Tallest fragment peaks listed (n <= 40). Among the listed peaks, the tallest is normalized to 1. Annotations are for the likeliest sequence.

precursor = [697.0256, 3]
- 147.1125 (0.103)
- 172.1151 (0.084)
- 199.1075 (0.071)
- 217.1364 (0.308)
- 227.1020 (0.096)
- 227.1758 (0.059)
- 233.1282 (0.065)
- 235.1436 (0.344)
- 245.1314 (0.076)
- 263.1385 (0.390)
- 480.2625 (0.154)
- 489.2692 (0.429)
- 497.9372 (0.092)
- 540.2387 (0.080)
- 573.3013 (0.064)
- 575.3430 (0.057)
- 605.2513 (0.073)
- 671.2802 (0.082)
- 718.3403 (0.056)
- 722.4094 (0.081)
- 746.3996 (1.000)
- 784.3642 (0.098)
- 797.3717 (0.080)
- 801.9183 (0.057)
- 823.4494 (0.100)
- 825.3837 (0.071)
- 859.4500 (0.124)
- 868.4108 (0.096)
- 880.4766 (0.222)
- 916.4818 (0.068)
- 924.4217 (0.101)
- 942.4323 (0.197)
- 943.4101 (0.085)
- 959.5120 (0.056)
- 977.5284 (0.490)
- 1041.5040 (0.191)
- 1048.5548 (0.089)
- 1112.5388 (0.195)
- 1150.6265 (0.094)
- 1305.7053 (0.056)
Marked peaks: 147.11 [y1], 575.34 [y5], 722.41 [y6], 823.45 [y7], 880.48 [y8], 977.53 [y9], 489.27 [y9^2], 1305.71 [y13], 245.13 [b2], 671.28 [b6], 784.36 [b7], 942.43 [b9], 1041.50 [b10], 1112.54 [b11], 959.51 [y9-18], 480.26 [y9-18^2], 924.42 [b9-18], 217.14 [a2], 227.18 [internal-LI], 605.25 [internal-PGTFSD]
Possible peptides:
#1 MISDSHISAVAPGTFSDLIK 0.99
Theoretical neutral mass: 2088.0561 Da
Bond coverage: 11 of 19
Order not shown by the fragments: M1-I2, S3-H6, S8-A9, S16-I19

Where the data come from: The sample was sourced from Homo sapiens. Recorded for this sample: material: peripheral blood mononuclear cell nuclear extract; treatment: none (nuclear proteome); extract: nuclear extract, FASP digest; method: label-free, SAX fractionation; fraction: SAX pH 6. The fragmentation method was HCD.